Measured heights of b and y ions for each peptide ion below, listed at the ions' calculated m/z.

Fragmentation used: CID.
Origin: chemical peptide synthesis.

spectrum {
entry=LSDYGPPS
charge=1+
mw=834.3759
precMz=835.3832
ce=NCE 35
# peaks
300.155,"100.00" y3
357.177,"36.01" y4
479.214,"2.00" b4
520.240,"17.00" y5
536.235,"3.00" b5
633.288,"18.99" b6
635.267,"8.00" y6
722.299,"3.00" y7
730.341,"12.00" b7
}

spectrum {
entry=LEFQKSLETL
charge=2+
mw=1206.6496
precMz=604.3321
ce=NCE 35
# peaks
233.150,"38.99" y2
243.134,"43.99" b2
362.192,"15.00" y3
390.202,"11.00" b3
475.276,"5.00" y4
483.269,"58.01" y8(2+)
488.261,"6.00" b8(2+)
518.261,"26.00" b4
538.785,"79.98" b9(2+)
547.790,"4.00" y9(2+)
562.308,"14.00" y5
646.356,"18.99" b5
690.403,"34.01" y6
733.388,"11.00" b6
818.462,"21.00" y7
846.472,"36.01" b7
965.530,"100.00" y8
975.515,"93.99" b8
1076.562,"9.00" b9
1094.573,"4.00" y9
}

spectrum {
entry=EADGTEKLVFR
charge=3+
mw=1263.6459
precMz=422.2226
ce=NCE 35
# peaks
175.119,"20.75" y1
201.087,"13.21" b2
211.132,"26.42" y3(2+)
267.674,"15.10" y4(2+)
322.187,"88.67" y2
331.721,"5.66" y5(2+)
396.242,"15.10" y6(2+)
421.256,"13.21" y3
422.706,"3.78" b8(2+)
446.766,"9.44" y7(2+)
474.183,"1.89" b5
475.277,"18.87" y8(2+)
532.790,"100.00" y9(2+)
534.340,"16.98" y4
568.309,"5.66" y10(2+)
603.226,"1.89" b6
}

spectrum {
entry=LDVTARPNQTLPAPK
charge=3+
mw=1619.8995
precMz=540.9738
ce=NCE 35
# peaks
229.118,"12.00" b2
244.166,"1.00" y2
328.187,"6.00" b3
412.255,"4.00" y4
429.234,"4.00" b4
483.274,"4.00" y9(2+)
498.267,"3.00" b9(2+)
500.271,"1.00" b5
525.340,"1.00" y5
561.325,"5.00" y10(2+)
596.844,"24.00" y11(2+)
605.333,"2.00" b11(2+)
626.387,"2.00" y6
647.367,"42.99" y12(2+)
656.373,"2.00" b6
689.378,"2.00" b13(2+)
696.902,"100.00" y13(2+)
754.446,"18.01" y7
}

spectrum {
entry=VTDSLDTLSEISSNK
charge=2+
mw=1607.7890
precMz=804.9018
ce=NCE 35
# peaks
261.156,"3.00" y2
316.150,"3.00" b3
348.188,"15.00" y3
382.693,"2.00" y7(2+)
403.182,"5.00" b4
435.220,"50.00" y4
516.266,"14.00" b5
548.304,"22.00" y5
603.814,"2.00" y11(2+)
631.293,"14.00" b6
677.346,"27.00" y6
704.844,"6.00" y13(2+)
732.341,"11.00" b7
755.368,"7.00" y14(2+)
764.378,"100.00" y7
845.425,"25.00" b8
877.463,"30.00" y8
932.457,"6.00" b9
978.510,"36.01" y9
1061.500,"10.00" b10
1093.537,"79.98" y10
1174.584,"27.00" b11
1206.621,"12.00" y11
1261.616,"8.00" b12
1293.653,"10.00" y12
1348.648,"1.00" b13
1408.680,"14.00" y13
1462.691,"2.00" b14
}

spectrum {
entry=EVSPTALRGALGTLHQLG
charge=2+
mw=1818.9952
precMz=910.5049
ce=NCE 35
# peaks
316.150,"1.00" b3
317.182,"2.00" y3
413.203,"1.00" b4
454.241,"10.00" y4
455.261,"2.00" y9(2+)
483.772,"2.00" y10(2+)
491.769,"1.00" b10(2+)
514.251,"2.00" b5
567.325,"6.00" y5
585.288,"1.00" b6
618.365,"2.00" y12(2+)
627.346,"2.00" b13(2+)
653.883,"2.00" y13(2+)
668.373,"7.00" y6
683.888,"3.00" b14(2+)
704.407,"3.00" y14(2+)
725.394,"12.00" y7
752.933,"56.01" y15(2+)
796.449,"25.00" y16(2+)
816.447,"100.00" b16(2+)
838.478,"9.00" y8
845.984,"18.01" y17(2+)
854.473,"12.00" b8
872.989,"95.02" b17(2+)
966.537,"6.00" y10
982.532,"9.00" b10
1095.616,"20.00" b11
1122.638,"6.00" y11
1152.637,"5.00" b12
1235.722,"8.00" y12
1253.685,"10.00" b13
1306.759,"2.00" y13
1366.769,"36.01" b14
1503.828,"16.00" b15
1504.859,"9.00" y15
1591.891,"1.00" y16
}

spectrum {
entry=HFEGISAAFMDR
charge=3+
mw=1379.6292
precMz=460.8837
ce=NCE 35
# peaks
143.071,"1.00" b2(2+)
175.119,"5.00" y1
207.592,"3.00" b3(2+)
211.097,"1.00" y3(2+)
285.135,"18.01" b2
290.146,"8.00" y2
320.150,"12.00" y5(2+)
336.161,"4.00" b6(2+)
355.668,"8.00" y6(2+)
371.680,"24.00" b7(2+)
399.184,"16.00" y7(2+)
407.198,"100.00" b8(2+)
414.177,"1.00" b3
421.186,"30.00" y3
471.199,"3.00" b4
480.732,"34.01" b9(2+)
546.253,"10.00" b10(2+)
548.758,"1.00" y10(2+)
568.255,"68.99" y4
584.283,"15.00" b5
603.766,"4.00" b11(2+)
639.292,"21.00" y5
671.315,"6.00" b6
710.329,"3.00" y6
742.352,"17.00" b7
797.361,"2.00" y7
813.389,"17.00" b8
}

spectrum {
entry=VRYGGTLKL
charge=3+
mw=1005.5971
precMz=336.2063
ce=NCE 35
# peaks
132.102,"15.38" y1
237.668,"15.38" y4(2+)
256.177,"30.76" b2
260.197,"7.69" y2
267.145,"15.38" b5(2+)
317.669,"23.07" b6(2+)
373.281,"38.45" y3
374.211,"7.69" b7(2+)
376.221,"30.76" y7(2+)
419.240,"7.69" b3
438.259,"100.00" b8(2+)
454.272,"15.38" y8(2+)
474.329,"15.38" y4
476.262,"15.38" b4
533.283,"7.69" b5
}

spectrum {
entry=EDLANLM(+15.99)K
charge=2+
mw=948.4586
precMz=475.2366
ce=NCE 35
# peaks
147.113,"16.66" y1
245.077,"8.33" b2
261.141,"5.55" y4(2+)
294.148,"27.78" y2
353.202,"22.22" y6(2+)
358.161,"8.33" b3
407.232,"38.89" y3
410.715,"8.33" y7(2+)
429.198,"13.89" b4
521.275,"100.00" y4
543.241,"5.55" b5
592.312,"52.78" y5
656.325,"8.33" b6
705.396,"16.66" y6
803.360,"13.89" b7
820.423,"5.55" y7
}

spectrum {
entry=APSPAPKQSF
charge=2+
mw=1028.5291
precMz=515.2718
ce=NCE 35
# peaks
166.086,"9.41" y1
169.097,"12.94" b2
253.118,"18.82" y2
256.129,"42.36" b3
303.666,"4.71" y5(2+)
339.184,"8.23" y6(2+)
353.182,"8.23" b4
381.177,"4.71" y3
387.711,"37.65" y7(2+)
389.216,"1.18" b8(2+)
424.219,"48.24" b5
431.227,"89.40" y8(2+)
432.732,"15.30" b9(2+)
479.753,"54.10" y9(2+)
509.272,"2.35" y4
606.325,"96.48" y5
649.367,"10.59" b7
677.362,"12.94" y6
774.414,"100.00" y7
777.425,"12.94" b8
861.446,"43.53" y8
864.457,"12.94" b9
}

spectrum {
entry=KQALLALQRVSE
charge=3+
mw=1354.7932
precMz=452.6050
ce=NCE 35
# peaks
148.060,"11.00" y1
235.092,"36.01" y2
277.687,"3.00" b5(2+)
309.664,"12.00" y5(2+)
313.205,"17.00" b6(2+)
328.198,"2.00" b3
334.161,"9.00" y3
366.206,"40.99" y6(2+)
369.747,"41.99" b7(2+)
401.725,"14.00" y7(2+)
433.777,"29.00" b8(2+)
441.282,"16.00" b4
458.267,"3.00" y8(2+)
490.262,"24.00" y4
511.827,"49.00" b9(2+)
554.366,"18.01" b5
561.361,"100.00" b10(2+)
604.877,"77.98" b11(2+)
614.356,"1.00" y11(2+)
618.321,"64.01" y5
625.403,"50.00" b6
731.405,"12.00" y6
738.487,"7.00" b7
802.442,"3.00" y7
}

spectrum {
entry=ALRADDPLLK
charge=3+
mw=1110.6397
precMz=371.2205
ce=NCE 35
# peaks
147.113,"10.00" y1
171.118,"4.00" b3(2+)
185.128,"18.01" b2
187.144,"2.00" y3(2+)
235.670,"75.00" y4(2+)
260.197,"18.01" y2
264.150,"12.00" b5(2+)
293.184,"11.00" y5(2+)
321.664,"89.01" b6(2+)
341.230,"8.00" b3
350.697,"2.00" y6(2+)
386.216,"1.00" y7(2+)
412.267,"11.00" b4
426.732,"9.00" b8(2+)
464.267,"100.00" y8(2+)
470.334,"87.99" y4
483.274,"8.00" b9(2+)
520.809,"56.01" y9(2+)
527.294,"9.00" b5
585.361,"10.00" y5
642.321,"32.01" b6
700.388,"1.00" y6
739.373,"3.00" b7
771.425,"1.00" y7
852.457,"2.00" b8
}

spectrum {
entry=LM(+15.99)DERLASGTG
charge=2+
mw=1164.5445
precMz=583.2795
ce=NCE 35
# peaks
177.087,"4.08" y2
234.108,"4.08" y3
261.127,"10.21" b2
321.140,"10.21" y4
331.185,"4.08" y7(2+)
376.154,"8.16" b3
392.178,"8.16" y5
423.213,"6.12" b7(2+)
453.220,"6.12" y9(2+)
466.729,"12.24" b8(2+)
495.240,"24.49" b9(2+)
505.196,"22.45" b4
526.737,"22.45" y10(2+)
545.763,"100.00" b10(2+)
661.297,"18.37" b5
774.381,"34.69" b6
790.405,"10.21" y8
845.419,"97.95" b7
905.432,"55.08" y9
932.451,"40.82" b8
989.472,"26.54" b9
1052.468,"2.04" y10
}

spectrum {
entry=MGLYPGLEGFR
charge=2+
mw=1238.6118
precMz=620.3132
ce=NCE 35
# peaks
189.069,"2.00" b2
302.153,"20.00" b3
379.209,"3.00" y3
388.208,"4.00" y7(2+)
465.217,"22.00" b4
469.740,"9.00" y8(2+)
508.251,"3.00" y4
526.282,"1.00" y9(2+)
562.269,"2.00" b5
678.357,"3.00" y6
732.375,"2.00" b7
775.410,"100.00" y7
861.417,"2.00" b8
938.473,"13.00" y8
1108.579,"2.00" y10
}